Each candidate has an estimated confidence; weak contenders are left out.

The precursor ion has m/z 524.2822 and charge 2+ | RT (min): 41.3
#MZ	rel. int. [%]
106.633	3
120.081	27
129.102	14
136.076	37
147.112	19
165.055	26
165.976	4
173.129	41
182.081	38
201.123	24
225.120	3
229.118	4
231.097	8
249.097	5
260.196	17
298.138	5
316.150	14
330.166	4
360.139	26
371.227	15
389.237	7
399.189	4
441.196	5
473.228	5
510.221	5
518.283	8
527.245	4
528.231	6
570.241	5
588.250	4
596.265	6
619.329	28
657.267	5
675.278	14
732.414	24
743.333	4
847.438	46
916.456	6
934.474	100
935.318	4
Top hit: ISDLTEEIK
Match confidence: 0.99
PTMs: none
Chemical formula: C45H78N10O18
Precursor mass error: +0.3 ppm
Matched intensity: 65%
Cleavages seen: 8 of 8
Stretches of unproven order: none
Fragment annotation: 129.102 = y1-H2O, 147.112 = y1, 173.129 = a2, 201.123 = b2, 229.118 = int(DL), 231.097 = int(TE), 260.196 = y2, 298.138 = b3-H2O, 316.150 = b3, 330.166 = int(DLT), 360.139 = int(TEE), 371.227 = y3-H2O, 389.237 = y3, 518.283 = y4, 619.329 = y5, 732.414 = y6, 847.438 = y7, 916.456 = y8-H2O, 934.474 = y8

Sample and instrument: Sample: Bacillus amyloliquefaciens. Sample details: strain: Ba168 (CGMCC 6462); material: culture supernatant proteins; medium: inorganic nitrogen medium (glucose, ammonium sulfate); time: 72 h; extract: ammonium sulfate precipitate, tryptic digest. Proteins were cut into peptides with trypsin. Which instrument? Q Exactive.